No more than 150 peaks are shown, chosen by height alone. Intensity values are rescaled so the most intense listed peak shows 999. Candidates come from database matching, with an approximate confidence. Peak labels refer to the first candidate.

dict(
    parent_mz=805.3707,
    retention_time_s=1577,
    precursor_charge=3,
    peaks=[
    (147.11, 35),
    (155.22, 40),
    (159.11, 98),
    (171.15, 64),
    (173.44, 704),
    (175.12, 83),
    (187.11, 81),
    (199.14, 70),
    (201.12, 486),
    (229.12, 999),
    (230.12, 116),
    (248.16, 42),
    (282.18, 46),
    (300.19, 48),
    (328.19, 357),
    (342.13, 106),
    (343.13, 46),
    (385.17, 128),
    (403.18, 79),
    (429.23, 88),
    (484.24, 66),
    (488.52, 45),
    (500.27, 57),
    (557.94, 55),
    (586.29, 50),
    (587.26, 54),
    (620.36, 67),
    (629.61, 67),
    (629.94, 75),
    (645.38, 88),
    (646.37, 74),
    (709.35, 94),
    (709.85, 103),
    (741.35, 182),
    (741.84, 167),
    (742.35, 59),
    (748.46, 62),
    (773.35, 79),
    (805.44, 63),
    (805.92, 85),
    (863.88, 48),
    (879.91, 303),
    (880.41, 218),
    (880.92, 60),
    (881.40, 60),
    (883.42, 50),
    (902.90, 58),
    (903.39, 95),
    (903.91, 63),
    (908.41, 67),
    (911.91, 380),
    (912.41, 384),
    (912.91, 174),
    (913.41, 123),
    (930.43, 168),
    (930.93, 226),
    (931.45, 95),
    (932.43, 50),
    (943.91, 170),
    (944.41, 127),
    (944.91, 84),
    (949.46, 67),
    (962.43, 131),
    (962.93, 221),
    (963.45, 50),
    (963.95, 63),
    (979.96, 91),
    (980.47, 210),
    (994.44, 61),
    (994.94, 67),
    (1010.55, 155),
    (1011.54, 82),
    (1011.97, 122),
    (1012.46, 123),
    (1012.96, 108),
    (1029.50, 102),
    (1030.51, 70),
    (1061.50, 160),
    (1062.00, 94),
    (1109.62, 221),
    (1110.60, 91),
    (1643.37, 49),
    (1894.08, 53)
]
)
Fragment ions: 175.12 (y1); 201.12 (a2); 229.12 (b2); 230.12 (b2 isotope); 300.19 (a3); 328.19 (b3); 342.13 (int. PED); 343.13 (int. PED isotope); 429.23 (int. EVVT); 645.38 (y5); 773.35 (y13++); 911.91 (y16-CH4SO++); 912.41 (y16-CH4SO++ isotope); 912.91 (y16-CH4SO++ 2nd isotope); 913.41 (y16-CH4SO++ 3rd isotope); 943.91 (y16++); 944.41 (y16++ isotope); 944.91 (y16++ 2nd isotope); 962.43 (y17-CH4SO++); 962.93 (y17-CH4SO++ isotope); 994.44 (y17++)
Assignment: VEVVTPEDYM[Oxidation]GDVM[Oxidation]GDLNSRR
Confidence in the match: fairly high, 90%
Mods: oxidation on M10 and oxidation on M14; Monoisotopic mass: 2413.0890 Da; Matched intensity: 41%; Bond coverage: 7 of 20; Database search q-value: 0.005; Organism: Clostridioides difficile

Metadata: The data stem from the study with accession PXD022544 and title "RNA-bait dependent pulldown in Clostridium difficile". Sample species: Clostridioides difficile 630. Sample details: strain: 630; material: cell lysate; extract: RNA-bait pull-down eluate (streptavidin beads). Protease used: trypsin. MS/MS on Orbitrap Fusion, fragmentation by HCD.